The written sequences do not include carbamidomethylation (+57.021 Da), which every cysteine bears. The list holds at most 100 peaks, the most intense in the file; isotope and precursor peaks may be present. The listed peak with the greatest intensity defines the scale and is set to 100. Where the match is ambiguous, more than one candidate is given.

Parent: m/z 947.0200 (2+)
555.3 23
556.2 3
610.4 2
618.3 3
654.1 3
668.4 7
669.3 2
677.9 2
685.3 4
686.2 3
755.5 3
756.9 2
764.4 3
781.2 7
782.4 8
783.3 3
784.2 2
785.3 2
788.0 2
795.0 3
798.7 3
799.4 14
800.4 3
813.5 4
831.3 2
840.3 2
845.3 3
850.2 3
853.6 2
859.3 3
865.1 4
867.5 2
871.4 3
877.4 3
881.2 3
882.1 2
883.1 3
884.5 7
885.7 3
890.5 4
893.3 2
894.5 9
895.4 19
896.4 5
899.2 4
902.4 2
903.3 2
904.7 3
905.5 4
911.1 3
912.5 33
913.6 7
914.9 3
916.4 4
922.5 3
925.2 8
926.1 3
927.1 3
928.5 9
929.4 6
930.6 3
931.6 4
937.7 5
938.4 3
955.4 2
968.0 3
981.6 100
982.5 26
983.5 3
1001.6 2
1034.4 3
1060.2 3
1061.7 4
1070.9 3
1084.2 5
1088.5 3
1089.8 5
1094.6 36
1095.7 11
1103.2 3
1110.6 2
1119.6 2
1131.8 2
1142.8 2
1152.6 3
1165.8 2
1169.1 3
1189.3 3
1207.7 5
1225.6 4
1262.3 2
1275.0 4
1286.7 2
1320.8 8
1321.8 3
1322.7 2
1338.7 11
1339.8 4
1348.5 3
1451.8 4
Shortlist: {"LNDVEDILPESLPLGIR": "high"}
Elemental formula: C84H141N21O28 | Theoretical neutral mass: 1892.0255 Da | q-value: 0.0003 | Source protein: Ribosome-associated ATPase (rbbA, P37624) | Position in protein: 397-413 | Species: Escherichia coli | Residues the ladder does not order: L1-V4, E5-I7, P13-R17
Assigned peaks:
555.3,y5+
755.5,y7+
884.5,y8+
981.6,y9+
1094.6,y10+
1451.8,y13+
799.4,b7+
912.5,b8+
1225.6,b11+
1338.7,b12+
867.5,y8-NH3+
894.5,b8-H2O+
895.4,b8-NH3+
1320.8,b12-H2O+
556.2,y5+ isotope
800.4,b7+ isotope
896.4,b8-NH3+ isotope
913.6,b8+ isotope
982.5,y9+ isotope
1095.7,y10+ isotope
1321.8,b12-H2O+ isotope
1339.8,b12+ isotope

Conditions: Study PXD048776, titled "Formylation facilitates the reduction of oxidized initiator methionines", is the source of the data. Material from Escherichia coli was analysed. Sample conditions: method: C18 nanoLC, Orbitrap Fusion Lumos, positive mode, DDA CID. Enzymatic digestion was performed using trypsin. Fragmentation was carried out by CID. MS2 resolution: low (0.5 m/z tolerance).